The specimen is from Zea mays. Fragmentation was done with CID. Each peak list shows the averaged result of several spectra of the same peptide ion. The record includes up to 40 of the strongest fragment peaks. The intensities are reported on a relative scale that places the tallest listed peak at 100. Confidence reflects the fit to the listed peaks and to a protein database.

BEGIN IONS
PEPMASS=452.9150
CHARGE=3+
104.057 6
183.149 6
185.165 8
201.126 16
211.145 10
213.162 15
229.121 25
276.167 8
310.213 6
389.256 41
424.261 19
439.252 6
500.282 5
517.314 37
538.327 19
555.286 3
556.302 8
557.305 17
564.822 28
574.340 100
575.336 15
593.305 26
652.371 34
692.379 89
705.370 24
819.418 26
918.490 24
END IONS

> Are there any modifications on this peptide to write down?
No modification to report.

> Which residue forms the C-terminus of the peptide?
It is arginine (R).

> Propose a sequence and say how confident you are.
VEPLVNMGQITR 99%

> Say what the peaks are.
276.167 y2+ | 389.256 y3+ | 517.314 y4+ | 574.340 y5+ | 705.370 y6+ | 819.418 y7+ | 918.490 y8+ | 564.822 y10++ | 229.121 b2+ | 439.252 b4+ | 538.327 b5+ | 652.371 b6+ | 500.282 y4-NH3+ | 557.305 y5-NH3+ | 201.126 a2+ | 183.149 internal-PL-CO | 185.165 internal-LV-CO | 211.145 internal-PL | 213.162 internal-LV | 310.213 internal-PLV | 424.261 internal-PLVN | 104.057 immonium M | 575.336 y5+ 13C